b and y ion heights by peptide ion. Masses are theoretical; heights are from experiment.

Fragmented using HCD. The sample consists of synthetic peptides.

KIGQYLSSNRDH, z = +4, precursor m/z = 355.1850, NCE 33
1) 156.077(1000) (y1)
2) 358.160(746) (y6++)
3) 314.644(257) (y5++)
4) 715.312(179) (y6)
5) 628.280(157) (y5)
6) 541.248(139) (y4)
7) 414.702(93) (y7++)
8) 427.266(78) (b4)
9) 590.330(66) (b5)
10) 299.208(60) (b3)
11) 242.186(59) (b2)
12) 271.104(45) (y2)
13) 427.205(42) (y3)
14) 271.128(31) (y4++)
15) 239.109(18) (y6+++)
16) 574.315(11) (b10++)
17) 828.396(7) (y7)
18) 214.106(7) (y3++)

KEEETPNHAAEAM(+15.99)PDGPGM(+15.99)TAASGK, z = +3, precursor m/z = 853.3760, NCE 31
1) 727.814(1000) (b13++)
2) 1104.499(879) (y12)
3) 654.297(638) (b12++)
4) 552.753(572) (y12++)
5) 618.778(449) (b11++)
6) 892.419(402) (y10)
7) 518.738(295) (b9++)
8) 483.220(253) (b8++)
9) 554.257(251) (b10++)
10) 291.166(183) (y3)
11) 833.854(167) (b15++)
12) 939.402(159) (b18++)
13) 362.203(153) (y4)
14) 835.398(147) (y9)
15) 1454.622(128) (b13)
16) 617.278(122) (b5)
17) 1307.586(119) (b12)
18) 204.134(116) (y2)
19) 1036.469(109) (b9)
20) 1086.470(91) (y22++)
21) 1007.446(89) (y11)
22) 626.271(89) (y13++)
23) 534.288(83) (y6)
24) 862.365(78) (b16++)
25) 971.425(73) (y20++)
26) 1236.549(73) (b11)
27) 433.241(71) (y5)
28) 1322.572(67) (y14)
29) 1107.506(65) (b10)
30) 965.432(64) (b8)
31) 1251.534(51) (y13)
32) 258.145(51) (b2)
33) 1150.992(50) (y23++)
34) 418.203(49) (y9++)
35) 516.230(48) (b4)
36) 1522.651(45) (y16)
37) 147.113(41) (y1)
38) 738.345(39) (y8)
39) 1215.513(38) (y24++)
40) 1021.949(37) (y21++)
41) 1206.508(36) (b24++)
42) 387.187(35) (b3)
43) 681.324(34) (y7)
44) 446.713(30) (y10++)
45) 1451.614(24) (y15)
46) 1134.481(22) (b22++)

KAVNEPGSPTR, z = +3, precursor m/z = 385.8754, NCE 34
1) 517.273(1000) (y5)
2) 373.219(945) (y3)
3) 614.326(829) (y6)
4) 175.119(536) (y1)
5) 542.293(479) (b5)
6) 460.251(362) (y4)
7) 187.113(279) (y3++)
8) 307.666(234) (y6++)
9) 413.251(196) (b4)
10) 276.167(173) (y2)
11) 200.139(146) (b2)
12) 299.208(143) (b3)

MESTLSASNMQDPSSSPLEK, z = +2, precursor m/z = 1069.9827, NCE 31
1) 844.441(1000) (y8)
2) 486.292(479) (y4)
3) 261.090(232) (b2)
4) 1577.711(222) (y15)
5) 959.468(206) (y9)
6) 573.324(187) (y5)
7) 1419.642(185) (y13)
8) 1087.527(118) (y10)
9) 1218.567(97) (y11)
10) 660.356(94) (y6)
11) 1490.679(92) (y14)
12) 276.155(83) (y2)
13) 1332.610(82) (y12)
14) 348.122(66) (b3)
15) 147.113(57) (y1)
16) 449.170(36) (b4)

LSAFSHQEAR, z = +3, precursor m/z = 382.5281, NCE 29
1) 516.747(1000) (y9++)
2) 473.230(482) (y8++)
3) 437.712(426) (y7++)
4) 364.178(408) (y6++)
5) 727.348(299) (y6)
6) 320.662(274) (y5++)
7) 503.257(239) (y4)
8) 640.316(234) (y5)
9) 246.156(217) (y2)
10) 201.123(125) (b2)
11) 175.119(119) (y1)
12) 874.417(113) (y7)
13) 375.199(98) (y3)

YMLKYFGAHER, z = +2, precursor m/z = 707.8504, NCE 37
1) 879.411(1000) (y7)
2) 716.347(553) (y6)
3) 1007.506(417) (y8)
4) 295.111(348) (b2)
5) 569.279(306) (y5)
6) 1120.590(234) (y9)
7) 175.119(189) (y1)
8) 699.353(111) (b5)
9) 504.257(93) (y8++)
10) 441.220(55) (y3)
11) 304.162(49) (y2)
12) 512.258(41) (y4)
13) 408.195(37) (b3)
14) 536.290(31) (b4)
15) 974.480(15) (b8)
16) 1251.630(12) (y10)
17) 626.319(9) (y10++)

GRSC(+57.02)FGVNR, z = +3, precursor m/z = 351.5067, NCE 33
1) 445.252(1000) (y4)
2) 175.119(849) (y1)
3) 461.193(477) (b4)
4) 289.162(416) (y2)
5) 388.230(296) (y3)
6) 301.162(139) (b3)
7) 665.282(97) (b6)
8) 214.130(85) (b2)
9) 592.320(74) (y5)
10) 608.261(24) (b5)

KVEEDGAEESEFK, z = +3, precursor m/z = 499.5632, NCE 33
1) 147.113(1000) (y1)
2) 294.181(952) (y2)
3) 639.298(883) (y5)
4) 510.256(841) (y4)
5) 658.304(803) (b6)
6) 768.341(683) (y6)
7) 729.341(573) (b7)
8) 486.256(234) (b4)
9) 601.283(216) (b5)
10) 858.384(156) (b8)
11) 228.171(132) (b2)
12) 357.213(113) (b3)
13) 423.224(107) (y3)
14) 839.378(49) (y7)
15) 301.145(42) (b5++)
16) 329.656(39) (b6++)
17) 255.632(34) (y4++)

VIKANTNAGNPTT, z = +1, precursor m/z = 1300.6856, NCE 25
1) 983.527(1000) (b10)
2) 1181.627(253) (b12)
3) 812.462(162) (b8)
4) 1088.533(122) (y11)
5) 960.438(96) (y10)
6) 869.484(78) (b9)
7) 741.425(67) (b7)
8) 775.358(63) (y8)

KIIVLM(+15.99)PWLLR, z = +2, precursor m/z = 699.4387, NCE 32
1) 684.419(1000) (y5)
2) 1156.691(845) (y9)
3) 944.539(684) (y7)
4) 1043.607(596) (y8)
5) 831.455(400) (y6)
6) 355.270(353) (b3)
7) 242.186(325) (b2)
8) 454.339(247) (b4)
9) 175.119(227) (y1)
10) 1269.775(191) (y10)
11) 567.423(150) (b5)
12) 714.458(87) (b6)
13) 288.203(69) (y2)
14) 401.287(48) (y3)
15) 416.231(43) (y6++)
16) 472.773(41) (y7++)
17) 587.366(36) (y4)
18) 578.849(34) (y9++)

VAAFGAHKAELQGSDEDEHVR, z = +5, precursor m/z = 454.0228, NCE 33
1) 655.316(1000) (y5)
2) 540.289(921) (y4)
3) 175.119(902) (y1)
4) 411.246(854) (y3)
5) 274.187(852) (y2)
6) 1043.439(746) (y9)
7) 171.113(648) (b2)
8) 784.358(622) (y6)
9) 522.223(606) (y9++)
10) 899.385(567) (y7)
11) 450.196(384) (y7++)
12) 206.127(339) (y3++)
13) 493.712(319) (y8++)
14) 242.150(312) (b3)
15) 392.683(287) (y6++)
16) 986.417(254) (y8)
17) 328.162(229) (y5++)
18) 219.110(206) (y5+++)
19) 270.648(153) (y4++)
20) 612.330(151) (b12++)
21) 626.629(135) (y17+++)
22) 806.882(102) (y14++)
23) 583.943(101) (y15+++)
24) 491.759(77) (b10++)
25) 875.411(69) (y15++)
26) 538.257(58) (y14+++)
27) 675.652(55) (y18+++)
28) 446.240(50) (b5)
29) 1171.497(49) (y10)
30) 329.477(43) (y8+++)
31) 742.834(41) (y13++)
32) 684.357(41) (b14++)
33) 982.510(41) (b10)
34) 1484.661(40) (y13)
35) 586.252(34) (y10++)

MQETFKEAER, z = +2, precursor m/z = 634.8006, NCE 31
1) 1009.495(1000) (y8)
2) 260.106(550) (b2)
3) 880.452(511) (y7)
4) 779.405(385) (y6)
5) 504.241(336) (y4)
6) 175.119(326) (y1)
7) 632.336(292) (y5)
8) 569.280(284) (y9++)
9) 505.251(269) (y8++)
10) 375.199(203) (y3)
11) 1137.553(199) (y9)
12) 389.149(186) (b3)
13) 304.162(109) (y2)
14) 490.197(35) (b4)

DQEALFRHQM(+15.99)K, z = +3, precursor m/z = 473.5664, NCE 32
1) 588.303(1000) (y9++)
2) 523.782(872) (y8++)
3) 244.093(547) (b2)
4) 488.263(512) (y7++)
5) 431.721(409) (y6++)
6) 294.148(202) (y2)
7) 147.113(175) (y1)
8) 862.435(107) (y6)
9) 559.266(86) (y4)
10) 373.135(77) (b3)
11) 715.367(65) (y5)
12) 422.207(49) (y3)
13) 358.187(46) (y5++)
14) 652.332(36) (y10++)
15) 975.519(23) (y7)
16) 280.136(21) (y4++)
17) 636.793(13) (b10++)
18) 563.275(11) (b9++)